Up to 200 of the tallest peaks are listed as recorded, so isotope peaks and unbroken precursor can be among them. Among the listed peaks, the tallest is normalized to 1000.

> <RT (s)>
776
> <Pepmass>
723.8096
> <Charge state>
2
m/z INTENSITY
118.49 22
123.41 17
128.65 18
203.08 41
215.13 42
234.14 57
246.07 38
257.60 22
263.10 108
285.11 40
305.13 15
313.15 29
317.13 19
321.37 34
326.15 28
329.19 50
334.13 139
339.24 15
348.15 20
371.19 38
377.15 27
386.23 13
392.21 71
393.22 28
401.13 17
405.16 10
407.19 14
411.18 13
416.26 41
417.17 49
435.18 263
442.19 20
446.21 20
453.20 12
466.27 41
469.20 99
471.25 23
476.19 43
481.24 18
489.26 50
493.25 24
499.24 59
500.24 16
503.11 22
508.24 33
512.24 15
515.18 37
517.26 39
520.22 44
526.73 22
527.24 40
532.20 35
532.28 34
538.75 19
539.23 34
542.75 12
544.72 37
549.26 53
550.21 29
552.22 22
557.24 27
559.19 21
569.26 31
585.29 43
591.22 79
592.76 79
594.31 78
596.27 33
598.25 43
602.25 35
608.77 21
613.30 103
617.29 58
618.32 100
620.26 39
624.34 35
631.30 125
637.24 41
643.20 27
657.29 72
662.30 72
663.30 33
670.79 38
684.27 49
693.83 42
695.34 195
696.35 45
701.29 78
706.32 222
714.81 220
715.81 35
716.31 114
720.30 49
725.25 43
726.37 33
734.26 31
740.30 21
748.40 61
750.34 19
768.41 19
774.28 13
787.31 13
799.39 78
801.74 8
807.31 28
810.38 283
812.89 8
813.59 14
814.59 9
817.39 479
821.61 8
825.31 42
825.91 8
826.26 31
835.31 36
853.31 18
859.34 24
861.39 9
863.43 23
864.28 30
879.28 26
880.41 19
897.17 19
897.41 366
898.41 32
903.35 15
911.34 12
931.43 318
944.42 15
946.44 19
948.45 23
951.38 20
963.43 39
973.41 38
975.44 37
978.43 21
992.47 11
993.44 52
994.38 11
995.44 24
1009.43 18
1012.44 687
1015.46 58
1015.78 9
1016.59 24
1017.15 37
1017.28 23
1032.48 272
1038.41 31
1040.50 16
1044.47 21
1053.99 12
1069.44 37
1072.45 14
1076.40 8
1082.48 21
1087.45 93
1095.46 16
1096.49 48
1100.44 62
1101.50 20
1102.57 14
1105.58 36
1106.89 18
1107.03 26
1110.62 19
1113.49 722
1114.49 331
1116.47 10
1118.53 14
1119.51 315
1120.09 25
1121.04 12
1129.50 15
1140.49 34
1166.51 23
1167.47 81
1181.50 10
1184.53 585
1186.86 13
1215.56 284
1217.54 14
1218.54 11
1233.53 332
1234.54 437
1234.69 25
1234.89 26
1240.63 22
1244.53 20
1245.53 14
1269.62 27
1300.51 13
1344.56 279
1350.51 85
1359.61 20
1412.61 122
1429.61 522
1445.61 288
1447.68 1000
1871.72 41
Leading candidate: DFATDSDTTTGTSK
How sure: 99%
Molecular formula: C58H91N15O28
Calculated mass: 1445.6158 Da
Bond coverage: 10 of 13
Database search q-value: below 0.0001
Protein: Response regulatory domain-containing protein (PDIGIT_LOCUS14345, A0A9W4XZ28)
Position in protein: 712-725
Organism: Periconia digitata
Observed mass: 1445.605 Da
Annotated peaks:
- 392.21: y4
- 493.25: y5
- 594.31: y6
- 695.34: y7
- 810.38: y8
- 897.41: y9
- 1012.44: y10
- 1113.49: y11
- 557.24: y11(2+)
- 1184.53: y12
- 592.76: y12(2+)
- 263.10: b2
- 334.13: b3
- 435.18: b4
- 550.21: b5
- 637.24: b6
- 853.31: b8
- 1300.51: b13
- 1095.46: y11-18
- 1166.51: y12-18
- 657.29: y13-18(2+)
- 417.17: b4-18
- 532.20: b5-18
- 734.26: b7-18
- 835.31: b8-18
- 407.19: a4
- 714.81: parent-18(2+)
- 405.16: SDTT internal
- 393.22: y4 isotope
- 696.35: y7 isotope
- 898.41: y9 isotope
- 1114.49: y11 isotope

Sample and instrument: The sample analysed here came from Periconia digitata. Proteomic data were generated to support genome annotation of the fungus Periconia digitata, grown in several liquid media. Mycelium proteins were extracted sequentially with different buffers and analysed by LC-MS/MS. Sample conditions: strain: Y3 (CNCM I-4278); material: mycelium. Digest: trypsin. Data acquired on timsTOF Pro.